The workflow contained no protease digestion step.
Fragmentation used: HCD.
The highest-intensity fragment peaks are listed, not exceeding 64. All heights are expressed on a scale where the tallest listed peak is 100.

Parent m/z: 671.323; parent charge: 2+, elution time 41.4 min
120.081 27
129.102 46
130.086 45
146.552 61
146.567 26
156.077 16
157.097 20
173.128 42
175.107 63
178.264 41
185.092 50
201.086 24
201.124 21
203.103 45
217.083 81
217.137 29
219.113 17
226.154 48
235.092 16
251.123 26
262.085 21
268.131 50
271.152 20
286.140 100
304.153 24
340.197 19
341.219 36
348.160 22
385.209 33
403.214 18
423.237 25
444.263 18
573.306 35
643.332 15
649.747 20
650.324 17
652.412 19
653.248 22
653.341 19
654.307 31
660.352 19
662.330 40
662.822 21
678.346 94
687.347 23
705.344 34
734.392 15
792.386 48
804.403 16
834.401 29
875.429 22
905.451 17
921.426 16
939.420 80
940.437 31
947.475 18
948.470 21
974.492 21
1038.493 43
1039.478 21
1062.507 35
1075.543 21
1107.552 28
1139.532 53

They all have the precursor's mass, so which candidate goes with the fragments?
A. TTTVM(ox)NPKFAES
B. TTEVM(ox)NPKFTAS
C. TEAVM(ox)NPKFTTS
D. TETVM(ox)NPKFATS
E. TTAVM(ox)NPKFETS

The answer is A. The b and y ions that match come to 10 for A, 2 for B, 0 for C, 0 for D and 2 for E.

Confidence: 0.99
Ions assigned:
| m/z | ion |
|---|---|
| 120.081 | imm F |
| 175.107 | a2 |
| 185.092 | b2-H2O |
| 203.103 | b2 |
| 217.083 | y2-H2O |
| 235.092 | y2 |
| 286.140 | b3-H2O |
| 304.153 | b3 |
| 340.197 | NPK internal |
| 348.160 | TVM(ox) internal |
| 385.209 | b4-H2O |
| 403.214 | b4 |
| 444.263 | PKFA internal |
| 573.306 | PKFAE internal |
| 678.346 | y6 |
| 792.386 | y7 |
| 875.429 | y8-CH4SO |
| 921.426 | y8-H2O |
| 939.420 | y8 |
| 974.492 | y9-CH4SO |
| 1038.493 | y9 |
| 1075.543 | y10-CH4SO |
| 1107.552 | b10 |
| 1139.532 | y10 |